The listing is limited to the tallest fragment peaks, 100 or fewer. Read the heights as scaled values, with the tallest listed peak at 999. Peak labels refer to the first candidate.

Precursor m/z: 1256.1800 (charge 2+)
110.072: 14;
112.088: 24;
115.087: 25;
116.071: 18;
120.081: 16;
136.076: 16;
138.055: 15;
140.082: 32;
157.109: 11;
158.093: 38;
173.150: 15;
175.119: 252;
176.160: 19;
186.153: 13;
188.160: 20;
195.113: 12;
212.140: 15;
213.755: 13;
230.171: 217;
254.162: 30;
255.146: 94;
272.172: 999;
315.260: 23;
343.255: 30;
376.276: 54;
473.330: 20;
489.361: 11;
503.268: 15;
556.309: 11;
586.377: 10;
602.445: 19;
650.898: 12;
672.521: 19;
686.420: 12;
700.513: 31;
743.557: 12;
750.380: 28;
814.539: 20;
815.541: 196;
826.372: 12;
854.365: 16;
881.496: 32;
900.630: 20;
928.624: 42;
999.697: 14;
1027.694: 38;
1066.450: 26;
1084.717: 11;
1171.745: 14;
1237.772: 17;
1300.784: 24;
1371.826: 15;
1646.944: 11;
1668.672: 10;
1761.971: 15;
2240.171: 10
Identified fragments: y2 272.172; y1 175.119; whole tag 230.171; b3 815.541; y2-NH3 255.146; b4 928.624; y1-NH3 158.093; b5 1027.694; b12²⁺ 881.496; b2 700.513; b1 343.255; y2-H2O 254.162; y6 750.380; b8 1300.784; immonium R-NH3 112.088; a1 315.260; a4 900.630; a2 672.521; immonium Y 136.076; immonium F 120.081; b12 1761.971; b9 1371.826; b7 1171.745; a5 999.697; b9²⁺ 686.420; b6 1084.717; b11 1646.944; y1-H2O 157.109; internal-K[TMT6plex]DI 586.377; b16 2240.171
Likeliest peptide: [TMT6plex]-LK[TMT6plex]DIVGSEAFQDYVTDPR
Conf.: 99%
Mods: a TMT 6/10/11-plex tag on the N-terminus and a TMT 6/10/11-plex tag on K2; Molecular formula: C107[13C]8H181N25[15N]2O35; Monoisotopic mass: 2510.3422 Da; Precursor mass error: +1.3 ppm; Explained intensity: 83%; Bonds covered: 13 of 17; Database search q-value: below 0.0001; Source protein: Ryanodine receptor 1 (Ryr1, E9PZQ0); Location: 4071-4088; Organism: Mus musculus; Observed mass: 2510.345 Da; Order not fixed by the main ion series: F10-Q11, Y13-D16

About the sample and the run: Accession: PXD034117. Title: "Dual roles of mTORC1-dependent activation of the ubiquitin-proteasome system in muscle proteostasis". Sampled organism(s): Mus musculus. Recorded for this sample: material: skeletal muscle. For digestion, trypsin was used. Spectrometer: Q Exactive HF.